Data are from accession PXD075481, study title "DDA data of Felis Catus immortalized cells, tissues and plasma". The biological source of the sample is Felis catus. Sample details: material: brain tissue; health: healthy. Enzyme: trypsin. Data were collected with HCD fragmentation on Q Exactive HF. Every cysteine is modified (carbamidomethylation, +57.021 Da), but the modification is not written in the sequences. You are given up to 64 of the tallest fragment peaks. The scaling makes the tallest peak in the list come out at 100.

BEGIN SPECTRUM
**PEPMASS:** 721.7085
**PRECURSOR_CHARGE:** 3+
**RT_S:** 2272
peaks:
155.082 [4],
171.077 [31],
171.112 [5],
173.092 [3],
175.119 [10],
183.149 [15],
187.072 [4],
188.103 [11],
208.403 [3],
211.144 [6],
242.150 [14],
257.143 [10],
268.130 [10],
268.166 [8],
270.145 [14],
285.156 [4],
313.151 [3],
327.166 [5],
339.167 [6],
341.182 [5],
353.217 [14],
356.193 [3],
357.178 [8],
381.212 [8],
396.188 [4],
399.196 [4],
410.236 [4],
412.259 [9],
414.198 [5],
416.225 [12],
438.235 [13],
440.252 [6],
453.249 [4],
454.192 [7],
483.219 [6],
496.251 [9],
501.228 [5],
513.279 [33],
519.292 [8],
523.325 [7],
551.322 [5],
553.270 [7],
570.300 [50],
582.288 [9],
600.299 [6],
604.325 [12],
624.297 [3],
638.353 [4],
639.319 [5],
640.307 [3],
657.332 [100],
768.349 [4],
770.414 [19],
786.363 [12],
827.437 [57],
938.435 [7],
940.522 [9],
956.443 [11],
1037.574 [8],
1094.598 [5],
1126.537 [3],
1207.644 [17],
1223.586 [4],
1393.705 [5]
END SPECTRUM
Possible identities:
  GLP[Oxidation]GVSGSVGEP[Oxidation]GPLGISGPP[Oxidation]GAR (confidence 0.65)
Measured neutral mass: 2162.104 Da
Peak identities:
155.08,GP internal
171.08,P[Oxidation]G internal
171.11,b2
175.12,y1
183.15,PL-CO internal
187.07,GE internal
211.14,PL internal
257.14,y5++
268.13,P[Oxidation]GP internal
268.17,GPL internal
270.15,P[Oxidation]GV internal
339.17,PP[Oxidation]GA internal
341.18,b4
357.18,P[Oxidation]GVS internal
381.21,P[Oxidation]GPL internal
399.20,y4-NH3
412.26,a5
414.20,P[Oxidation]GVSG internal
416.23,y4
438.24,P[Oxidation]GPLG internal
440.25,b5
496.25,y5-NH3
501.23,P[Oxidation]GVSGS internal
513.28,y5
519.29,y11++
551.32,P[Oxidation]GPLGI internal
553.27,y6-NH3
570.30,y6
604.33,y13++
639.32,y7-H2O
640.31,y7-NH3
657.33,y7
940.52,y10
1037.57,y11
1094.60,y12
1126.54,b13
1207.64,y13
1223.59,b14
1393.71,b16